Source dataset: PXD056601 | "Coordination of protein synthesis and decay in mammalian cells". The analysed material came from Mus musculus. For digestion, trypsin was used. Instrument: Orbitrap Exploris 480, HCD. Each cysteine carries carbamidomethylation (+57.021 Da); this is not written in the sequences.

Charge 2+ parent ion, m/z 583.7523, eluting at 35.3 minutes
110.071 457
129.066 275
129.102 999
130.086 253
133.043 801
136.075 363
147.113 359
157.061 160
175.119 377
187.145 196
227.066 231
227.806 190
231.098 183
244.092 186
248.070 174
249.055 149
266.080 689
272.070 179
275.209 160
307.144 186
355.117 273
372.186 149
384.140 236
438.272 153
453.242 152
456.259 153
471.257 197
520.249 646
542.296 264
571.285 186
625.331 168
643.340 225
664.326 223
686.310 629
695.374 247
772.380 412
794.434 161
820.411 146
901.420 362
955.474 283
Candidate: KNEVATEECS (high)
Modified residues: only the fixed ones
Chemical formula: C45H75N13O21S
Taxon: Mus musculus
Measured neutral mass: 1165.490 Da
Stretches of unproven order: K1-E3, C9-S10
Explained peaks:
110.071 457 ?
129.066 275 ?
129.102 999 ?
130.086 253 ?
133.043 801 imm C(cam)
136.075 363 ?
147.113 359 ?
157.061 160 ?
175.119 377 ?
187.145 196 ?
227.066 231 ?
227.806 190 ?
231.098 183 ?
244.092 186 ?
248.070 174 y2-H2O
249.055 149 ?
266.080 689 y2
272.070 179 ?
275.209 160 ?
307.144 186 ?
355.117 273 ?
372.186 149 b3
384.140 236 ?
438.272 153 ?
453.242 152 b4-H2O
456.259 153 ?
471.257 197 b4
520.249 646 ?
542.296 264 b5
571.285 186 ?
625.331 168 b6-H2O
643.340 225 b6
664.326 223 ?
686.310 629 ?
695.374 247 ?
772.380 412 b7
794.434 161 ?
820.411 146 ?
901.420 362 b8
955.474 283 ?